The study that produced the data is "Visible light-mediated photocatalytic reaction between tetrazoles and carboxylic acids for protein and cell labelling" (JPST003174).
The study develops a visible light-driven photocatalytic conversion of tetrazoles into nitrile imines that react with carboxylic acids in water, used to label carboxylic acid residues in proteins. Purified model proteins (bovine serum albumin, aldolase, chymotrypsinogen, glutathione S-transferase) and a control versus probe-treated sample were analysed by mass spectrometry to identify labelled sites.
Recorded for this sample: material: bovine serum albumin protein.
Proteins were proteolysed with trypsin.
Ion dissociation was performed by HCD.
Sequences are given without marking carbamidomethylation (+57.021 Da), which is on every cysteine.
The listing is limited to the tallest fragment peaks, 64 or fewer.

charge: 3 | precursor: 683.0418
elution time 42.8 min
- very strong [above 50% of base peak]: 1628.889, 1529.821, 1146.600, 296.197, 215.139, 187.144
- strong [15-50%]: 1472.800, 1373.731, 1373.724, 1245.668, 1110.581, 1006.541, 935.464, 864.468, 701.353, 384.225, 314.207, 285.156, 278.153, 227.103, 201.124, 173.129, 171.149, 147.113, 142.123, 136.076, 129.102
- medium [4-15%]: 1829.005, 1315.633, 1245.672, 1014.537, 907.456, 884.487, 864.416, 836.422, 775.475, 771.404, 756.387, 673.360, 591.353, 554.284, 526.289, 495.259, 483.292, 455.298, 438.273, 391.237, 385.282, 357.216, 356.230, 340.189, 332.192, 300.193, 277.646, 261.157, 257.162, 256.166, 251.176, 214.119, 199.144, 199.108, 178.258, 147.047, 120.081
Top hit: not identified
Observed mass: 2046.104 Da